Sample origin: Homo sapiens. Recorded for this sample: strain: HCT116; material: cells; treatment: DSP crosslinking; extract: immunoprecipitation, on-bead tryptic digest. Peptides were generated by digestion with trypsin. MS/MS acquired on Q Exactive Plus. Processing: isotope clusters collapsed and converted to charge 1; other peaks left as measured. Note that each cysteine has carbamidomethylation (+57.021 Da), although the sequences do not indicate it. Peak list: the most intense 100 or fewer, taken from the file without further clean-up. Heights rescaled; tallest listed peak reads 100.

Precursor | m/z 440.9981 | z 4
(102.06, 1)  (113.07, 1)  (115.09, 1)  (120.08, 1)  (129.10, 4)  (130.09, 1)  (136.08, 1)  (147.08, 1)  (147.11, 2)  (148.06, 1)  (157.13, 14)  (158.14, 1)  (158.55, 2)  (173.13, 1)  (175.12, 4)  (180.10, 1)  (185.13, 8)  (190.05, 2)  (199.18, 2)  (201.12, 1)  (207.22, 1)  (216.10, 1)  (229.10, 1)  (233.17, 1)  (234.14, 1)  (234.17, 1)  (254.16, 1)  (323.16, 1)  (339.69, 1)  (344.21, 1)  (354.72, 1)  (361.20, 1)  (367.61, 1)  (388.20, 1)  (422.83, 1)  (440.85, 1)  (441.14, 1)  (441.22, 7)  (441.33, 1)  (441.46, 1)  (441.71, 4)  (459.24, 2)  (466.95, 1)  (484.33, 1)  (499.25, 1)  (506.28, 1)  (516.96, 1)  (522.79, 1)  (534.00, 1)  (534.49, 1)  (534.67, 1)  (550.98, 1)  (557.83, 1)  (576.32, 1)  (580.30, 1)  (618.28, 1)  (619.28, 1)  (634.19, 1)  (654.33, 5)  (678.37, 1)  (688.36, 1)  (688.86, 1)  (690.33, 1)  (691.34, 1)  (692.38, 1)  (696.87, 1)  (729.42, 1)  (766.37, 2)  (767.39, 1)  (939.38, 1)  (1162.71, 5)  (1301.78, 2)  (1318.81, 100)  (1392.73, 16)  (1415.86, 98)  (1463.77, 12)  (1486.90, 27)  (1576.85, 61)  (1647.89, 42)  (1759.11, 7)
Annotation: 175.12 y1 +R, 499.25 y9^2+, 1392.73 y13, 696.87 y13^2+, 1463.77 y14 +A, 1576.85 y15 +L, 1647.89 y16 +A, 185.13 b2 +LA, 157.13 a2, 158.14 a2 13C
Best match: LALAPAARPPRPGACSR
Reliability: 0.90
Elemental formula: C75H129N27O20S
Theoretical neutral mass: 1759.9628 Da
Error: +0.3 ppm
Bond coverage: 6 of 16
Neutral mass: 1759.963 Da